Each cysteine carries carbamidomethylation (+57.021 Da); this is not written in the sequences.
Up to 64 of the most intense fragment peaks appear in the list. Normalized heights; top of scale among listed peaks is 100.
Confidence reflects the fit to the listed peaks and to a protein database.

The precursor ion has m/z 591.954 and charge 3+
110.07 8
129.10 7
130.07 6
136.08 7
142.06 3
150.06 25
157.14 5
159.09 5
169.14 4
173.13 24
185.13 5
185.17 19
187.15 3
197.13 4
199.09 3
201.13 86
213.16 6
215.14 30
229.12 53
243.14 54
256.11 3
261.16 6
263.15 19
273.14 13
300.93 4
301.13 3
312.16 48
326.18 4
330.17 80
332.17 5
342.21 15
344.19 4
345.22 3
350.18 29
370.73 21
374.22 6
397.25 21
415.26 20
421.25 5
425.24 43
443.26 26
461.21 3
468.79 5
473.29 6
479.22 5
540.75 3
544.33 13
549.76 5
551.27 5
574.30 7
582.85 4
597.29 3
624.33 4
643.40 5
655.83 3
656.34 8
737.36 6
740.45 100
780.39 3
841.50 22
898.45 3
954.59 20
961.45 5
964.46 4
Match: NWYVLHTYSGYENK
ID confidence: strong
Theoretical neutral mass: 1772.8158 Da | Share of listed intensity explained: 8% | Bond coverage: 5 of 13 | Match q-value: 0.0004 | Source protein: Transcription termination/antitermination protein NusG (nusG, A0AAW8RAJ9) | Position in protein: 9-22 | Neutral mass: 1772.840 Da
Peak assignments: 110.07 (immonium H) | 129.10 (y1-H2O) | 136.08 (immonium Y) | 159.09 (immonium W) | 261.16 (y2) | 273.14 (a2) | 301.13 (b2) | 540.75 (y9-H2O²⁺) | 549.76 (y9²⁺) | 597.29 (y10-H2O²⁺) | 655.83 (y11²⁺) | 737.36 (y12²⁺) | 961.45 (y8)
Probable co-eluting peptide: VELTPVAVAAGR, 2+, precursor 591.85. Ions: 229.12 (b2) | 342.21 (b3) | 374.22 (y4) | 443.26 (b4) | 473.29 (y5) | 544.33 (y6) | 643.40 (y7) | 740.45 (y8) | 841.50 (y9) | 954.59 (y10)

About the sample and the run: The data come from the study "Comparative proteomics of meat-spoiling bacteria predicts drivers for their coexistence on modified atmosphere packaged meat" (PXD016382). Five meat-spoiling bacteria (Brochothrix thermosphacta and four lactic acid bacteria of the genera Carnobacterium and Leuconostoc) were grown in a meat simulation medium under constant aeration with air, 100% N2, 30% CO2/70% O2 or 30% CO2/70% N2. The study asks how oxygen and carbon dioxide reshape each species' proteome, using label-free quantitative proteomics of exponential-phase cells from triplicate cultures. enzyme=trypsin. Recorded with HCD fragmentation (instrument: Q Exactive HF-X).